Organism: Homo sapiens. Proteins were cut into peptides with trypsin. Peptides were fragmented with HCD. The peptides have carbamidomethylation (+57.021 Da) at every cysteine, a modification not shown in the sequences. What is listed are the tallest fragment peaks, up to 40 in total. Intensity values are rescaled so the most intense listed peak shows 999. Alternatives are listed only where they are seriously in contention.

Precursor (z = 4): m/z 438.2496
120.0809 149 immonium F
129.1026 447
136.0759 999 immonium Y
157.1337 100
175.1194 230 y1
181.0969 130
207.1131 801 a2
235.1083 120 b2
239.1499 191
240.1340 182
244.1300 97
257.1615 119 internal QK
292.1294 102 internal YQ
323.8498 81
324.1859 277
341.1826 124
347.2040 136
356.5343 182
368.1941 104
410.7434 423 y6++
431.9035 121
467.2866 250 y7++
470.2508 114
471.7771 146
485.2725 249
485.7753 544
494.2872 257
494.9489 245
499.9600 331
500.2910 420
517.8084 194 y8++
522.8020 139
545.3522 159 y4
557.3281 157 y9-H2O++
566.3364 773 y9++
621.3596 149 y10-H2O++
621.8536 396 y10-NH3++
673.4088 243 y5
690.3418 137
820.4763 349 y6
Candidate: AYQKQPTIFQNKKR
Confidence: firm
Runners-up: nothing close
Precursor error: +0.4 ppm
Bonds covered: 8 of 13
Taxon: Homo sapiens
Measured neutral mass: 1748.969 Da
Stretches of unproven order: A1-Y2, Q3-Q5, N11-K13